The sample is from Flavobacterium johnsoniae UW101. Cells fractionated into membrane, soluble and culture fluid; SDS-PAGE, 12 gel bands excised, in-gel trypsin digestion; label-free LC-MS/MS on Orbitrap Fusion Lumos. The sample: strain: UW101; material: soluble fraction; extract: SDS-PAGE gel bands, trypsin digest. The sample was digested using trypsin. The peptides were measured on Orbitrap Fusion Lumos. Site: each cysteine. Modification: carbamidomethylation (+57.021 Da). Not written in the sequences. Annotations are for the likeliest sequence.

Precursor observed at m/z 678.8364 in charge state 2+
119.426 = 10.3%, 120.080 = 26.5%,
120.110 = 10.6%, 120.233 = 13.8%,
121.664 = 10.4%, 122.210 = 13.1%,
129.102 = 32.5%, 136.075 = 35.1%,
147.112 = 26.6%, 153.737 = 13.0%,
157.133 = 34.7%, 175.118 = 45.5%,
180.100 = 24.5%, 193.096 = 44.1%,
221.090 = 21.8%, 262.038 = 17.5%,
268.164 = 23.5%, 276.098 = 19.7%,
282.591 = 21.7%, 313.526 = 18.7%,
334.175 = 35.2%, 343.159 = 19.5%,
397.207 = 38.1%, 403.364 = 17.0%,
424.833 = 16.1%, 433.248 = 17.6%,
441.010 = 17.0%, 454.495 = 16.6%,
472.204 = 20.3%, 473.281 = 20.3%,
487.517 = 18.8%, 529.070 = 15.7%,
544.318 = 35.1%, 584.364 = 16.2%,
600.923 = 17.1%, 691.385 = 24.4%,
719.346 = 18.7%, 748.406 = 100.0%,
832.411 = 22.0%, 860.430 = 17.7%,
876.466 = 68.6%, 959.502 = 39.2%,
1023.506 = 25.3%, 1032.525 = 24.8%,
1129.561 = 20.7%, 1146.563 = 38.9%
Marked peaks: 175.118 -> y1+ +R, 473.281 -> y4+ +NLA, 544.318 -> y5+ +A, 691.385 -> y6+ +F, 748.406 -> y7+ +G, 876.466 -> y8+ +Q, 1023.506 -> y9+ +M[+15.9949], 221.090 -> b2+ +GY, 334.175 -> b3+ +L, 959.502 -> y9-CH4SO+, 193.096 -> a2+, 276.098 -> internal-M[+15.9949]Q, 120.080 -> immonium F, 136.075 -> immonium Y
Candidates:
#1 GYLM[+15.9949]QGFANLAR (99%)
Mods: oxidation on M4
Elemental formula: C60H93N17O17S
Mass error: -5.4 ppm
Share of listed intensity explained: 46%
Bond coverage: 8 of 11
Protein's organism: Flavobacterium johnsoniae